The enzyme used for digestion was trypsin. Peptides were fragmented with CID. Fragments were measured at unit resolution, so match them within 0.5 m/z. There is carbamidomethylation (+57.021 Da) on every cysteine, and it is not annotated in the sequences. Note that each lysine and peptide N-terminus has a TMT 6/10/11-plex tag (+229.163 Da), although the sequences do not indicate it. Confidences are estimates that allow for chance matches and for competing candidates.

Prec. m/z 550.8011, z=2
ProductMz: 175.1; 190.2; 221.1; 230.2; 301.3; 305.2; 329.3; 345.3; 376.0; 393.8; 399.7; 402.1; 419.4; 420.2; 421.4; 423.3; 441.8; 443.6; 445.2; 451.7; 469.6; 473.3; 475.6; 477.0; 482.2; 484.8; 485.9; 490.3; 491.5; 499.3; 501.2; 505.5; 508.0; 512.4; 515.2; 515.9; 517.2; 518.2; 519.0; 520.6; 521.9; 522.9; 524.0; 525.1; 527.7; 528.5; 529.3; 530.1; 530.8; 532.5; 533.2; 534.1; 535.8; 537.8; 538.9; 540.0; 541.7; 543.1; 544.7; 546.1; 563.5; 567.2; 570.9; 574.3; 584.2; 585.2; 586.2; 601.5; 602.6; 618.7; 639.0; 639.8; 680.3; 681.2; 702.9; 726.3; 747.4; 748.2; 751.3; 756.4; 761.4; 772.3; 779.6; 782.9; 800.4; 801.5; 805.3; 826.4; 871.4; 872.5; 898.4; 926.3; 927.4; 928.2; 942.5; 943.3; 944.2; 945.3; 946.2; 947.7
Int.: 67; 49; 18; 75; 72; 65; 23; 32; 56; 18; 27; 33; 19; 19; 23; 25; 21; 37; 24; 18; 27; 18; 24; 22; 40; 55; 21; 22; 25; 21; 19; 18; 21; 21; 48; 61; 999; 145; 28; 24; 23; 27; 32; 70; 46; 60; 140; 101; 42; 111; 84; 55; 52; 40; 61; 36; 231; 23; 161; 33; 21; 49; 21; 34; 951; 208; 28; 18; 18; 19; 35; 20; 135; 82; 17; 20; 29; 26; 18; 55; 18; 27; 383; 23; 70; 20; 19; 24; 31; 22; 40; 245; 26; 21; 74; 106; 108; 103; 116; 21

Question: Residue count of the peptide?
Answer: 7 residues in total.

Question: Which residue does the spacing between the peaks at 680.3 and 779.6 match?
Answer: The gap comes to 99.3. The residue that fits is valine (V), residue mass 99.1.

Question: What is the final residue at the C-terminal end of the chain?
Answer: That is arginine (R).

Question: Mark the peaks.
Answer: 175.1 -> y1, 402.1 -> b2, 499.3 -> b3-H2O, 517.2 -> b3, 518.2 -> b3 13C, 541.7 -> precursor-H2O++, 584.2 -> y4, 585.2 -> y4 13C, 680.3 -> b4, 779.6 -> b5, 800.4 -> y6, 801.5 -> y6 13C, 926.3 -> b6, 927.4 -> b6 13C

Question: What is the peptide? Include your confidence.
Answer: ATDYVFR (high)

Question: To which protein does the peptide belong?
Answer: Small G protein signaling modulator 1 (SGSM1, Q2NKQ1, Homo sapiens), residues 414 to 420 (not unique: other genes encoding it, 3).